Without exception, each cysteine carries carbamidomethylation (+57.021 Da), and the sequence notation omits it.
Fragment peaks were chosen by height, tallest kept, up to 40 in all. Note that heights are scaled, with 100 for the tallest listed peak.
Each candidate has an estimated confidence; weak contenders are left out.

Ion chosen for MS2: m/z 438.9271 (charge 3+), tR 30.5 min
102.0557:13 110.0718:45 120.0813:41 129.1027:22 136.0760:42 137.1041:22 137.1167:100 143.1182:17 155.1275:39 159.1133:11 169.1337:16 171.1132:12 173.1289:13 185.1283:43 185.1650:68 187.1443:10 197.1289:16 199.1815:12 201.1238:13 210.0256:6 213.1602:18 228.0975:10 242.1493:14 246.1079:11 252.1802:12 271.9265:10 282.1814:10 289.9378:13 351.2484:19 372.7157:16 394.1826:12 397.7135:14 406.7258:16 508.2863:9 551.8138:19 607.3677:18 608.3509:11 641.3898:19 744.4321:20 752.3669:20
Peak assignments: 155.1275 (y1); 351.2484 (y3); 607.3677 (y6); 744.4321 (y7); 372.7157 (y7 2+); 508.2863 (y10 2+); 551.8138 (y11 2+); 608.3509 (y12 2+); 213.1602 (b2); 137.1167 (y1-H2O); 282.1814 (b3-H2O); 185.1650 (a2); 228.0975 (int SGT-H2O); 246.1079 (int SGT); 394.1826 (int HAGQ); 110.0718 (H immonium)
Likeliest peptide: VLSGTIHAGQPVK(+8.01)
Reliability: high
Chemical formula: C52[13C]6H99N15[15N]2O17
Calculated monoisotopic mass: 1313.7547 Da
Error: +3.6 ppm
Share of listed intensity explained: 50%
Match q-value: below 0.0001
Protein match: 116 kDa U5 small nuclear ribonucleoprotein component (EFTUD2, Q15029)
Position in protein: 496-508
Order not shown by the fragments: G4-I6, A8-Q10, P11-V12

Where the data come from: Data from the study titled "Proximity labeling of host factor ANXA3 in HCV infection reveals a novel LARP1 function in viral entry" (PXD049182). Sample details: organism: Homo sapiens; hepatitis C virus; strain: Huh7.5; material: cell lysate streptavidin pull-down; extract: biotinylated proteins, streptavidin enrichment, in-gel trypsin digest. Enzymatic digestion was performed using trypsin. Fragmentation was carried out by HCD, with Q Exactive as the instrument.